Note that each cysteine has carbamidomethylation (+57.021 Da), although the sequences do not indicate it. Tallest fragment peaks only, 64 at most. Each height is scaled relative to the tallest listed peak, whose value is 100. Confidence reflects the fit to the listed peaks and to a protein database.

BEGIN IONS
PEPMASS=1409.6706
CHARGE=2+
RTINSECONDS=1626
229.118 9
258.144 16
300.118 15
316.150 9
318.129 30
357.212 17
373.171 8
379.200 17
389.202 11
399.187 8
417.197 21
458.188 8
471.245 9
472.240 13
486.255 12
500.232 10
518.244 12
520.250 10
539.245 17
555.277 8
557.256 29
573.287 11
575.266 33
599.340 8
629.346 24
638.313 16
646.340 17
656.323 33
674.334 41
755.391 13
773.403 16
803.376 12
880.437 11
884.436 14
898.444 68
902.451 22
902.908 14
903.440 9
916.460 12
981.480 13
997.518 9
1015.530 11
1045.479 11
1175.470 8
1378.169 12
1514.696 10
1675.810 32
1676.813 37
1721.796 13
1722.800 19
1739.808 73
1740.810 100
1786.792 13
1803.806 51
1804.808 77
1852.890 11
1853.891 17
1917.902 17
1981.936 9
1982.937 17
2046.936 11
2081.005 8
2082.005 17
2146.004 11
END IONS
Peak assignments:
| m/z | ion |
|---|---|
| 379.200 | y3 +TMK |
| 629.346 | y5 +HI |
| 898.444 | y8 +PGD |
| 1045.479 | y9 +M(+15.99) |
| 1803.806 | y16 |
| 318.129 | b3 +TTD |
| 417.197 | b4 +V |
| 518.244 | b5 +T |
| 575.266 | b6 +G |
| 674.334 | b7 +V |
| 773.403 | b8 +V |
| 902.451 | b9 +E |
| 1015.530 | b10 +L |
| 880.437 | y8-H2O |
| 981.480 | y9-CH4SO |
| 1514.696 | y14-CH4SO |
| 1739.808 | y16-CH4SO |
| 1786.792 | y16-NH3 |
| 1852.890 | y17-CH4SO |
| 1981.936 | y18-CH4SO |
| 2081.005 | y19-CH4SO |
| 300.118 | b3-H2O |
| 399.187 | b4-H2O |
| 500.232 | b5-H2O |
| 557.256 | b6-H2O |
| 656.323 | b7-H2O |
| 755.391 | b8-H2O |
| 884.436 | b9-H2O |
| 997.518 | b10-H2O |
| 389.202 | a4 |
| 646.340 | a7 |
| 229.118 | int VE |
| 258.144 | int VTG |
| 316.150 | int TDV |
| 357.212 | int VTGV |
| 373.171 | int DVTG |
| 520.250 | int PGDHI |
| 1740.810 | y16-CH4SO iso1 |
| 1804.808 | y16 iso1 |
| 1853.891 | y17-CH4SO iso1 |
| 1982.937 | y18-CH4SO iso1 |
| 2082.005 | y19-CH4SO iso1 |
Putative peptide: TTDVTGVVELPQGTEM(+15.99)VM(+15.99)PGDHITMK 90%
PTMs: oxidation on M16 and oxidation on M18
Formula: C118H196N30O43S3
Theoretical neutral mass: 2817.3235 Da
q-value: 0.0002
Source protein: Elongation factor Tu (tuf, A3DJ00)
Residues: 341-366
Organism: Acetivibrio thermocellus

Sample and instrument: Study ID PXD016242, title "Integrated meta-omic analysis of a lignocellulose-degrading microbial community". Sample details: organism: SEM1b microbial consortium (Ruminiclostridium thermocellum, Coprothermobacter proteolyticus, Methanothermobacter thermautotrophicus and others); material: cells from culture; medium: spruce cellulose medium; time: 13 h. Digestion: trypsin. Instrument: Q Exactive (fragmentation by HCD).